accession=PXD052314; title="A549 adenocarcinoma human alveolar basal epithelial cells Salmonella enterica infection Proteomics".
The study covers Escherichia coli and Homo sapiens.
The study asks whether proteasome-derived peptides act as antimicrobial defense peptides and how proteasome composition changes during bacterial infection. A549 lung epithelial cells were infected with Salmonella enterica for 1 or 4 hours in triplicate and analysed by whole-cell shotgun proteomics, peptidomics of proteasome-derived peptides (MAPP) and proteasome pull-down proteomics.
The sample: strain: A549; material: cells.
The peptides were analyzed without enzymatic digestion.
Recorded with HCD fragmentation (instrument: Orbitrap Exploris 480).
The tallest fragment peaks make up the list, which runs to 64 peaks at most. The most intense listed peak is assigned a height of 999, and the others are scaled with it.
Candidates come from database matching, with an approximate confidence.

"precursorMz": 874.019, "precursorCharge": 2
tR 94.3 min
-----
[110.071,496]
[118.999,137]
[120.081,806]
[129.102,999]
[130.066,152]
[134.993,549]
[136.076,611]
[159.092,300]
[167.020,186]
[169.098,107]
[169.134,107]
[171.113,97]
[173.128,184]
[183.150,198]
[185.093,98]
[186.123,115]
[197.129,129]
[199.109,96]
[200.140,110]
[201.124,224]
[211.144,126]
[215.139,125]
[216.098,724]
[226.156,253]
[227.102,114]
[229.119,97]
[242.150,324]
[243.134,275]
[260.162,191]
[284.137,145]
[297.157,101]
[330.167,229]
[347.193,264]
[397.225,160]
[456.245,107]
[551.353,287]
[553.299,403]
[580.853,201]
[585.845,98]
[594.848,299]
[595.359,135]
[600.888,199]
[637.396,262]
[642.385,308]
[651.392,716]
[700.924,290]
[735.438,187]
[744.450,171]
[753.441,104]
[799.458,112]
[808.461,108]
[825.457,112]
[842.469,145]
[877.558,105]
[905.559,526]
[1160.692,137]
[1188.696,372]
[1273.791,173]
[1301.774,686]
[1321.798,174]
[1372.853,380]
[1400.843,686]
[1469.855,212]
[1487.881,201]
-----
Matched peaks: 260.162 (y2); 347.193 (y3); 842.469 (y7); 1321.798 (y11); 905.559 (b8); 1188.696 (b10); 594.848 (b10^2+); 1301.774 (b11); 651.392 (b11^2+); 1400.843 (b12); 700.924 (b12^2+); 1487.881 (b13); 744.450 (b13^2+); 808.461 (b14^2+); 242.150 (y2-18); 243.134 (y2-17); 330.167 (y3-17); 825.457 (y7-17); 585.845 (b10-18^2+); 642.385 (b11-18^2+); 1469.855 (b13-18); 735.438 (b13-18^2+); 799.458 (b14-18^2+); 877.558 (a8); 1160.692 (a10); 1372.853 (a12); 397.225 (internal-LPW); 159.092 (W immonium)
Top candidate: (ac)-GTPKPRILPWLVSQL
Probability: 99%
Competing matches: -
Mods: acetylation on the N-terminus | Formula: C83H135N21O20 | Calculated mass: 1746.0192 Da | Explained intensity: 46% | Backbone bonds with an ion: 7 of 14 | Measured neutral mass: 1746.023 Da